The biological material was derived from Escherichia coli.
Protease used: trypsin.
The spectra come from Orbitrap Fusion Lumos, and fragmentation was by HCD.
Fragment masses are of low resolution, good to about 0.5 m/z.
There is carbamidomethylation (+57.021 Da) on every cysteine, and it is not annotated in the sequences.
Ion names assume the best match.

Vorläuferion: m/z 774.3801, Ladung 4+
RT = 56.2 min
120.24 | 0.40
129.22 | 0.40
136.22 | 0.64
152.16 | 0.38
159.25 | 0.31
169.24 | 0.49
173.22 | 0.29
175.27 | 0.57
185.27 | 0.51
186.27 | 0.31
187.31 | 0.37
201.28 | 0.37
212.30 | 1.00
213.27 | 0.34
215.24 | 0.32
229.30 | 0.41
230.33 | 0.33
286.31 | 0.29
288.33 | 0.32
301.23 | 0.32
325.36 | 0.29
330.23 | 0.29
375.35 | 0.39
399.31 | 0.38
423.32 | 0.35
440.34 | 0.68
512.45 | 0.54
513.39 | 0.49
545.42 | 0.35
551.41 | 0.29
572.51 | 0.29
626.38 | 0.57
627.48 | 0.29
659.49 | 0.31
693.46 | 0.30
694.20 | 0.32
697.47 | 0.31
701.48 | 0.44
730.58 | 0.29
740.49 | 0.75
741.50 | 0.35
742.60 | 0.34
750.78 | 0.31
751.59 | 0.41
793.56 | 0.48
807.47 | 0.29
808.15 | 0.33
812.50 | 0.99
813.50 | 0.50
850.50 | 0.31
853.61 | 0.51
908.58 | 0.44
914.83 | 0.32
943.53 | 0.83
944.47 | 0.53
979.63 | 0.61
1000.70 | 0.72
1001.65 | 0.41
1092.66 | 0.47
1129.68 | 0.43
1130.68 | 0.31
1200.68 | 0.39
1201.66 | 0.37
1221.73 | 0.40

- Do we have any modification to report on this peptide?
  No.

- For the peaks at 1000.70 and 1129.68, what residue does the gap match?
  The distance between the peaks is 128.98, which fits the residue mass of glutamate (E), 129.04.

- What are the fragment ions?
  * 175.27 = y1
* 288.33 = y2
* 375.35 = y3
* 512.45 = y4
* 740.49 = y6
* 853.61 = y7
* 1000.70 = y8
* 1129.68 = y9
* 1200.68 = y10
* 693.46 = y12++
* 807.47 = y14++
* 914.83 = y16++
* 399.31 = b3
* 697.47 = b6
* 812.50 = b7
* 943.53 = b8
* 626.38 = y5 or b5
* 120.24 = imm. F
* 813.50 = b7 M+1
* 944.47 = b8 M+1
* 1001.65 = y8 M+1
* 1130.68 = y9 M+1
* 1201.66 = y10 M+1

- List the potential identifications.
  NFHNLADMPNIDVIDGQAEFINNHSLR
Posterior probability: 90%

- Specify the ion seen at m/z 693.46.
  You are looking at y12++ at m/z 693.46, which corresponds to the last 12 residues (GQAEFINNHSLR), charge 2+.

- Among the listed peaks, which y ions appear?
  y1, y2, y3, y4, y6, y7, y8, y9, y10, y12, y14 and y16.

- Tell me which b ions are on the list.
  b3, b6, b7 and b8.